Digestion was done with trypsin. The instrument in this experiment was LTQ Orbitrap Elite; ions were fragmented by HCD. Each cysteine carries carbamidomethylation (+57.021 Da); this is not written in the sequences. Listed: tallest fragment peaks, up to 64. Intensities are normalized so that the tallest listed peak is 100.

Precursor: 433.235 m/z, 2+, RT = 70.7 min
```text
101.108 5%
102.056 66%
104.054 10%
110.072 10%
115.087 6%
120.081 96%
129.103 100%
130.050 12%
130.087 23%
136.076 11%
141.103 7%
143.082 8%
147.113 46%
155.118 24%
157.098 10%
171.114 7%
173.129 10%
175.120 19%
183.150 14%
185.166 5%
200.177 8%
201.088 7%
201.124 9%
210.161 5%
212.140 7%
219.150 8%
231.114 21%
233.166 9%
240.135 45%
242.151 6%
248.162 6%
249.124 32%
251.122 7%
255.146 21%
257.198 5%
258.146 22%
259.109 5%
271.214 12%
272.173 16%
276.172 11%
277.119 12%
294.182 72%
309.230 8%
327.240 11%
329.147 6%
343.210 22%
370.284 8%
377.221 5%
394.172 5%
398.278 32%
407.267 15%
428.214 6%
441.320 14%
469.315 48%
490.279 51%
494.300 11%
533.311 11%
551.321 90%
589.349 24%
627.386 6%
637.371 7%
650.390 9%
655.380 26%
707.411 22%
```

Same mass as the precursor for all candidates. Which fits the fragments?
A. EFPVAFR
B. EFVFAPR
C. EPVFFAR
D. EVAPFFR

B = EFVFAPR.

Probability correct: 0.99
Ions assigned:
  102.056 a1
  120.081 F immonium
  175.120 y1
  249.124 a2
  255.146 y2-NH3
  259.109 b2-H2O
  272.173 y2
  277.119 b2
  343.210 y3
  490.279 y4
  589.349 y5